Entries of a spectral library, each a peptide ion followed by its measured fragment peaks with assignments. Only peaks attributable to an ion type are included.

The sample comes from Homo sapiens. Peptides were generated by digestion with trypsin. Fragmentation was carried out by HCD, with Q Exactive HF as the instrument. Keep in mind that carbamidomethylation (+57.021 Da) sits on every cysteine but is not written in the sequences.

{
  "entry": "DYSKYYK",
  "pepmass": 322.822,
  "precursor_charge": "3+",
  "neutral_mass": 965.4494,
  "peaks": [[84.082,999,"immonium K-17"],[129.103,802,"y1-18"],[136.076,634,"immonium Y"],[88.040,608,"a1"],[251.103,485,"a2"],[310.176,252,"y2"],[344.688,245,"y5^2"],[147.113,221,"y1"],[130.086,174,"y1-17"],[74.061,155,"y1^2"],[473.240,116,"y3"],[292.658,82,"y4-17^2"],[301.170,76,"y4^2"],[379.198,59,"internal YSK"],[261.087,58,"b2-18"],[361.187,45,"internal YSK-18"],[601.334,43,"y4"]]
}
ID confidence: 99%